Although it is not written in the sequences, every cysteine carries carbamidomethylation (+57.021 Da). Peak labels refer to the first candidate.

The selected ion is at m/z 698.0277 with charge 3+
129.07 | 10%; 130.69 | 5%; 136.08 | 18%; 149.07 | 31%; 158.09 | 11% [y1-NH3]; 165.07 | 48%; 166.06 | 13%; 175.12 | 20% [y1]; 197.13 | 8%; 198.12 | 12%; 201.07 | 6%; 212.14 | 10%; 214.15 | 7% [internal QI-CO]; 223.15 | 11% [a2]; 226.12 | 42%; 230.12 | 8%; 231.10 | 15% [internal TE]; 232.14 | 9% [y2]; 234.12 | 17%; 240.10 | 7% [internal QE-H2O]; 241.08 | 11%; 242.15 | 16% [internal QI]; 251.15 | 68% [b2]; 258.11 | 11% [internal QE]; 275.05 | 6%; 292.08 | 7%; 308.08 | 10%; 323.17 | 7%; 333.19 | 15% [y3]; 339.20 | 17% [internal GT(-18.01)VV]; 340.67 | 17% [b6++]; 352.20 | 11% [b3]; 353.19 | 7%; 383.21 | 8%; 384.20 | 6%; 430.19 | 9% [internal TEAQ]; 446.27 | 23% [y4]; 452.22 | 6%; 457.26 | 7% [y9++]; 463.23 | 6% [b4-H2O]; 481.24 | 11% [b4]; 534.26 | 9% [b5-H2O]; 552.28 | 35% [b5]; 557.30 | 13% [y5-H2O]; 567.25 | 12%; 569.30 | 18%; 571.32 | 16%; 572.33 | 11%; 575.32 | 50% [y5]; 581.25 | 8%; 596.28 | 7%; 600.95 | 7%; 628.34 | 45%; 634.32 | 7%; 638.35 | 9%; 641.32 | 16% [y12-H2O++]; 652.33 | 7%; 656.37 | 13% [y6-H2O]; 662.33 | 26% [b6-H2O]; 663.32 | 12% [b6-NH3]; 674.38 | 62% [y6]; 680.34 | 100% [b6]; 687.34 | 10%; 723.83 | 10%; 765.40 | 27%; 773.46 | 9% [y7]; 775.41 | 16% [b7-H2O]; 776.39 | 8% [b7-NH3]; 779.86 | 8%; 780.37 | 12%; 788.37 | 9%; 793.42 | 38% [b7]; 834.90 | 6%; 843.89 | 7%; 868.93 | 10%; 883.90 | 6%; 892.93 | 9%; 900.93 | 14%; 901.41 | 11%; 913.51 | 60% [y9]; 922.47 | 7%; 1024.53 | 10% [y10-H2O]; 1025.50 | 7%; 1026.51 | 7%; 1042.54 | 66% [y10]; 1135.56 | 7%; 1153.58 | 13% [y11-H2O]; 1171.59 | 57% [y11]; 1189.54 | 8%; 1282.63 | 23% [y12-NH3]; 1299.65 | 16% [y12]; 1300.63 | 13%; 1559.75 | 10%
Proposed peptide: LHTEAQIQEEGT(-18.01)VVELTGR [good]
Precursor mass error: +0.8 ppm | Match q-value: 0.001 | Observed mass: 2091.061 Da

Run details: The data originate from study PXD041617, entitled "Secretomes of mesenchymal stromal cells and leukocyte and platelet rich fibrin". Species: Homo sapiens. Conditions of this sample: material: L-PRF conditioned medium; extract: conditioned medium, 3 kDa ultrafiltration. Digestion: trypsin. Run on LTQ Orbitrap Elite, fragmented with HCD.